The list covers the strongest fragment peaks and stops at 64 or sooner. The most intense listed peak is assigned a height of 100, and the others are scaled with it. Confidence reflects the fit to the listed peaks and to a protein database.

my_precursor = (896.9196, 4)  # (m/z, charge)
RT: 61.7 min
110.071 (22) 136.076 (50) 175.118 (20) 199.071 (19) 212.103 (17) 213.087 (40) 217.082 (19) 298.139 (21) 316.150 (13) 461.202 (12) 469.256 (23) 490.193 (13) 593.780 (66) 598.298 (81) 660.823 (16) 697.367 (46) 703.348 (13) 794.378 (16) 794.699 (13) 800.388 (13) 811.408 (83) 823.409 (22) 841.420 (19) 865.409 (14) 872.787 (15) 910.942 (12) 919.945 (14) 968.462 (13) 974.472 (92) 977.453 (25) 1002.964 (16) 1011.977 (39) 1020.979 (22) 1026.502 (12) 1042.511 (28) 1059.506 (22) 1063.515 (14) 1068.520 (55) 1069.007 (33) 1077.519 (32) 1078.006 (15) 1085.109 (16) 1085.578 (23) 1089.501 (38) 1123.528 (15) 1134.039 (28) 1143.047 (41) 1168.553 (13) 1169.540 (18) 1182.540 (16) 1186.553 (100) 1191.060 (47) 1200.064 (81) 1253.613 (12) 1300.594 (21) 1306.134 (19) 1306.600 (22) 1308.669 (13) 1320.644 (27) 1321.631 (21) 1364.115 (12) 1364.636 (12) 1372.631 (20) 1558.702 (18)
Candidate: ESVLQFHPQANIEAHHDSIMNPDYNVEFFR, probability 99%
Modifications: none
Chemical formula: C160H230N44O49S
Monoisotopic mass: 3583.6579 Da
Share of listed intensity explained: 75%
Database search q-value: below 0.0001
From protein: SUMO-activating enzyme subunit 2 (Uba2, Q9Z1F9)
Location: 78-107
Organism: Mus musculus
Precursor neutral mass: 3583.649 Da
Peak identities: {"y1": 175.118, "y3": 469.256, "y4": 598.298, "y5": 697.367, "y6": 811.408, "y7": 974.472, "y8": 1089.501, "y9": 1186.553, "y9²⁺": 593.780, "y10": 1300.594, "y23²⁺": 1372.631, "y28³⁺": 1123.528, "b2": 217.082, "b3": 316.150, "b7": 841.420, "b16²⁺": 919.945, "b18²⁺": 1020.979, "b19²⁺": 1077.519, "b20²⁺": 1143.047, "b21²⁺": 1200.064, "b27²⁺": 1558.702, "y6-NH3": 794.378, "y23-NH3²⁺": 1364.115, "b2-H2O": 199.071, "b3-H2O": 298.139, "b7-H2O": 823.409, "b16-H2O²⁺": 910.942, "b17-H2O²⁺": 968.462, "b18-H2O²⁺": 1011.977, "b19-H2O²⁺": 1068.520, "b19-NH3²⁺": 1069.007, "b20-H2O²⁺": 1134.039, "b21-H2O²⁺": 1191.060, "internal NP": 212.103, "internal PD": 213.087, "internal NPDY": 490.193, "imm(H)": 110.071, "imm(Y)": 136.076}

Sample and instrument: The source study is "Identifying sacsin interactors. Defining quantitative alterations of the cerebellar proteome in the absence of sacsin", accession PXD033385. Species in the dataset: Homo sapiens and Mus musculus. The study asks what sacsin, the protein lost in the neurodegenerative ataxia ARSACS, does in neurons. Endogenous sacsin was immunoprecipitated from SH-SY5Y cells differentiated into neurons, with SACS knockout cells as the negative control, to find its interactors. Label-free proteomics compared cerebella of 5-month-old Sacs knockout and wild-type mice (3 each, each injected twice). Recorded for this sample: strain: C57BL/6; material: cerebellum; genotype: wild type; extract: whole tissue lysate (8 M urea); method: Orbitrap Exploris 480. Proteolytic enzyme: trypsin. Fragmentation was done with HCD.